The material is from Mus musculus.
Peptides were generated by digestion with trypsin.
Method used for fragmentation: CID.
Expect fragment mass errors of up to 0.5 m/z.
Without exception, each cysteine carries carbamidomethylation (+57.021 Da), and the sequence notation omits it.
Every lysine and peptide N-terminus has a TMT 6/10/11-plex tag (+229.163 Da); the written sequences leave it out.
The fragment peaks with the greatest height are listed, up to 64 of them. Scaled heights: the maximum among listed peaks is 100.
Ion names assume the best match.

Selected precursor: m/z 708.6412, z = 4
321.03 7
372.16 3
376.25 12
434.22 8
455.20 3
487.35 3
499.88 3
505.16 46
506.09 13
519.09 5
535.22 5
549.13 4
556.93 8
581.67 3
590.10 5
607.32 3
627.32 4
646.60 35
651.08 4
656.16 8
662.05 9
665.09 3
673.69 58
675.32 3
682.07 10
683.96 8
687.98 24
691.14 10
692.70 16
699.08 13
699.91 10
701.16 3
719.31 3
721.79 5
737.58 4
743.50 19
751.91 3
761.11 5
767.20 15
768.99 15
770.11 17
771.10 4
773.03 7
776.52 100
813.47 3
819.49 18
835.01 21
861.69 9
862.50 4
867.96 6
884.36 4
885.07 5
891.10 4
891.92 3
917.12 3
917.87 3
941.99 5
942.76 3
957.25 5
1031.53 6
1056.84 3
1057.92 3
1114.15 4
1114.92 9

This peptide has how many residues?
The peptide is 19 residues long.

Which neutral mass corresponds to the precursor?
Result 2830.536 Da; calc: (m/z − 1.00728) × 4.

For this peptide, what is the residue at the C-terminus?
That is lysine (K).

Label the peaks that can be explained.
y1	376.25
y2	505.16
y4	719.31
y11²⁺	867.96
y14²⁺	1031.53
y14³⁺	687.98
b5	770.11
b11²⁺	835.01
b12²⁺	884.36
b13²⁺	941.99
b16²⁺	1114.92
b4 or b10²⁺	656.16
y2 M+1	506.09
b5 M+1	771.10

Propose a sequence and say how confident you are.
1) AQNLNPMVDVKVDTEDVEK (0.99)

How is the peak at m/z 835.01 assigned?
Assignment for m/z 835.01: b11²⁺, i.e. the first 11 residues (AQNLNPMVDVK), charge 2+.